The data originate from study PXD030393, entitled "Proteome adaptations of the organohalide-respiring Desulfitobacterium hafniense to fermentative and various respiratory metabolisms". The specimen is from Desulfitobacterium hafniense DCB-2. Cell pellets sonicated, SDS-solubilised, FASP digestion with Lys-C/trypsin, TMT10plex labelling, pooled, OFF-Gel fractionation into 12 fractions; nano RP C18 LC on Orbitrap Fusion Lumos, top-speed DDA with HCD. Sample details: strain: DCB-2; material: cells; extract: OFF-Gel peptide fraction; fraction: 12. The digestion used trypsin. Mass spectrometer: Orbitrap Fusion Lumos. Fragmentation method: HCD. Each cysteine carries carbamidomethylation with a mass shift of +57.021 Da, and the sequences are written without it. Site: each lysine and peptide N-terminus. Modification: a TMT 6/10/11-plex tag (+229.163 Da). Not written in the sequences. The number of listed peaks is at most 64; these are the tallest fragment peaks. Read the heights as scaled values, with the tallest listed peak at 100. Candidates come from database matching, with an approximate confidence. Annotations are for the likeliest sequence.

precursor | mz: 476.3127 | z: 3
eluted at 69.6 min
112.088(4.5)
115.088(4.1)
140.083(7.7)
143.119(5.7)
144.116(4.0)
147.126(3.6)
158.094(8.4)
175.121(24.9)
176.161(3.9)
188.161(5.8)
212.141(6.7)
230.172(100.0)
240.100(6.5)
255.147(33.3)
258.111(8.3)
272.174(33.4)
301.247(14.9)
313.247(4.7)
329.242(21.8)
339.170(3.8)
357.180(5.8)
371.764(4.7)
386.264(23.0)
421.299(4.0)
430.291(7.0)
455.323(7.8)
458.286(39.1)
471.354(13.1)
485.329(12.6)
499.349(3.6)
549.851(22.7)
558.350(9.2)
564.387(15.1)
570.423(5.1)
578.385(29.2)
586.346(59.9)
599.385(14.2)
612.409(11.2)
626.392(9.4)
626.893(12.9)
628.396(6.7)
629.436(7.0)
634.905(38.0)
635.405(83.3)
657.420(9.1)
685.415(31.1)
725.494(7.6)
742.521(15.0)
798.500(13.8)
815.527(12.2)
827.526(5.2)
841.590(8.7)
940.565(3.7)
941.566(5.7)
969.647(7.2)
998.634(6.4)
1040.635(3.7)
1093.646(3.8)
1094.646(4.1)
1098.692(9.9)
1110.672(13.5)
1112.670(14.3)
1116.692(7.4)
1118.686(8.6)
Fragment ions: 175.121 y(1) | 272.174 y(2) | 629.436 y(3) | 742.521 y(4) | 371.764 y(4)²⁺ | 841.590 y(5) | 421.299 y(5)²⁺ | 969.647 y(6) | 485.329 y(6)²⁺ | 1098.692 y(7) | 549.851 y(7)²⁺ | 329.242 b(1) | 458.286 b(2) | 586.346 b(3) | 685.415 b(4) | 798.500 b(5) | 578.385 b(6)²⁺ | 158.094 y(1)-NH3 | 255.147 y(2)-NH3 | 612.409 y(3)-NH3 | 725.494 y(4)-NH3 | 301.247 a(1) | 430.291 a(2) | 558.350 a(3) | 657.420 a(4) | 240.100 EQ-H2O internal | 258.111 EQ internal | 339.170 EQV-H2O internal | 357.180 EQV internal | 455.323 KP internal | 471.354 LK internal | 570.423 VLK internal | 112.088 imm R-NH3 | 230.172 tag ion
Likeliest peptide: VEQVLKPR [0.99]
Modifications: only the fixed ones | Chemical formula: C59[13C]8H117N15[15N]2O16 | Bond coverage: 7 of 7 | Protein match: Ribonuclease, Rne/Rng family (Dhaf_4339, B8FUS4) | Residues: 91-98